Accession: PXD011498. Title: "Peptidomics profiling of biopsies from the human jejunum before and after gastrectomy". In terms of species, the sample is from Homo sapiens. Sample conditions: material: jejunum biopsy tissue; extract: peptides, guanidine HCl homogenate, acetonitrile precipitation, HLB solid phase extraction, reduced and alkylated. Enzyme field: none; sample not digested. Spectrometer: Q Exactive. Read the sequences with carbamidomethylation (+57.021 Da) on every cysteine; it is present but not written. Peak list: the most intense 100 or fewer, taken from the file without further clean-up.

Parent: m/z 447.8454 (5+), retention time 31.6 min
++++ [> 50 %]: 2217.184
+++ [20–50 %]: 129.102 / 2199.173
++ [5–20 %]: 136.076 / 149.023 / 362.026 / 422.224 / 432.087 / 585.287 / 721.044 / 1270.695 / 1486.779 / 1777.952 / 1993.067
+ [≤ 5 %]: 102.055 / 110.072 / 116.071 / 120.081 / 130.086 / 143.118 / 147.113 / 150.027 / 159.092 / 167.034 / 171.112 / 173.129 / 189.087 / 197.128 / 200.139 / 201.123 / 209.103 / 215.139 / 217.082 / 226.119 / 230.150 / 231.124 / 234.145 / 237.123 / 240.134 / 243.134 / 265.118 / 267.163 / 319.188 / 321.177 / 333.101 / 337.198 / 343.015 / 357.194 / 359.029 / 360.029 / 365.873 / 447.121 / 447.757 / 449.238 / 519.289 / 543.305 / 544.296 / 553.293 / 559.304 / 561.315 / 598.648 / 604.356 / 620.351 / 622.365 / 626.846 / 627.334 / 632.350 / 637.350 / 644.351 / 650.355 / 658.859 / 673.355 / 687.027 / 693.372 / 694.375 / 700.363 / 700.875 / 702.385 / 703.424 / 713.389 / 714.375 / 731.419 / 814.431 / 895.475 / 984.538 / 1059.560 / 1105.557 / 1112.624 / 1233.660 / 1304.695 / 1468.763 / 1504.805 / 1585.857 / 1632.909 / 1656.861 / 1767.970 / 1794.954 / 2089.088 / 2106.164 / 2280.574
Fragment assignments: y1 +K = 147.113; y2 +S = 234.145; y3 +S = 321.177; y4 +T = 422.224; y5 +Y = 585.287; y6 +K = 713.389; y6^2 = 357.194; y7 +T = 814.431; y9 +AV = 984.538; y10 +K = 1112.624; y12 +GT = 1270.695; y14 +SE = 1486.779; y15 +V = 1585.857; y16 +A = 1656.861; y17^3 +H = 598.648; y19 +AK = 1993.067; y20 +L = 2106.164; b2 +EL = 243.134; b6 = 650.355; b20 = 2089.088; y1-H2O = 129.102; y1-NH3 = 130.086; y8-H2O = 895.475; y12-H2O^2 = 626.846; y12-NH3^2 = 627.334; y14-H2O = 1468.763; b5-H2O = 561.315; b6-H2O = 632.350; b7-H2O = 731.419; b11-H2O = 1105.557; b12-H2O = 1233.660; b13-H2O = 1304.695; b14-H2O^2 = 702.385; b15-H2O = 1504.805; b16-H2O = 1632.909; a1 = 102.055; a2 = 215.139; a6 = 622.365; int AKH = 337.198; immonium H = 110.072; immonium Y = 136.076
Candidate: ELAKHAVSEGTKAVTKYTSSK
Match probability: 99%
Mods: none; Calculated monoisotopic mass: 2234.1907 Da; Precursor mass error: -0.0 ppm; Explained intensity: 40%; Bonds covered: 16 of 20; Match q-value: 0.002; Precursor neutral mass: 2234.191 Da